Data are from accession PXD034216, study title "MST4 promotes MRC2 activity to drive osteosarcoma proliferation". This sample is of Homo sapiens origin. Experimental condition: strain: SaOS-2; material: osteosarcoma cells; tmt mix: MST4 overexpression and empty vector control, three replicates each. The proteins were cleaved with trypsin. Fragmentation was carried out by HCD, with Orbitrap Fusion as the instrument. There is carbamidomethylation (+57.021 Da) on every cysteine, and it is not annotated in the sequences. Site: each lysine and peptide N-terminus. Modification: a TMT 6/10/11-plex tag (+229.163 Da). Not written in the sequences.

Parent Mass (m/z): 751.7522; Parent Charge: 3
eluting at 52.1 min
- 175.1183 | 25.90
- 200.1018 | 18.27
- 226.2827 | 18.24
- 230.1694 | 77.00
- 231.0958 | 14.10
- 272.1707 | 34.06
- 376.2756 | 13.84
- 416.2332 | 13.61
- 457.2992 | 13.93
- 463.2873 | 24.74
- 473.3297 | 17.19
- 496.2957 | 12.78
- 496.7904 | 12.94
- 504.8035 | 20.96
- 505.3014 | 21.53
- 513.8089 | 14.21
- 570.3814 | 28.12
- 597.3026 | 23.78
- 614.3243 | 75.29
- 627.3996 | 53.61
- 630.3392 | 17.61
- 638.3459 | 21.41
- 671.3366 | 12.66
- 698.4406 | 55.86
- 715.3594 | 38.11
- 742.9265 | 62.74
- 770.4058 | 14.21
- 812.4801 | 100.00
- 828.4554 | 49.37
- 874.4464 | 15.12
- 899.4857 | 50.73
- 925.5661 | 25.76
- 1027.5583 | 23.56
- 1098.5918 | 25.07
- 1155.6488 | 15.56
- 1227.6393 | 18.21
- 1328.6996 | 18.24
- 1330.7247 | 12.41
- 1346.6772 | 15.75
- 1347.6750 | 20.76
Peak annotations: 175.1183 is y1 +R, 416.2332 is y4 +GPS, 614.3243 is y6 +PT, 715.3594 is y7 +T, 828.4554 is y8 +L, 899.4857 is y9 +A, 1027.5583 is y10 +Q, 1098.5918 is y11 +A, 1227.6393 is y12 +E, 1328.6996 is y13 +T, 457.2992 is b3 +GLG, 570.3814 is b4 +L, 627.3996 is b5 +G, 698.4406 is b6 +A, 812.4801 is b7 +N, 925.5661 is b8 +L, 1155.6488 is b10 +TE, 200.1018 is y4-NH3++, 597.3026 is y6-NH3, 231.0958 is int. TE, 230.1694 is whole tag
Best candidate: GLGLGANLTEAQALTPTGPSR (0.99)
Modifications: only the fixed ones | Intensity explained: 67% | Bond coverage: 15 of 20 | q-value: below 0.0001 | Source protein: G-patch domain and KOW motifs-containing protein (GPKOW, Q92917) | Protein's organism: Homo sapiens | Precursor neutral mass: 2252.235 Da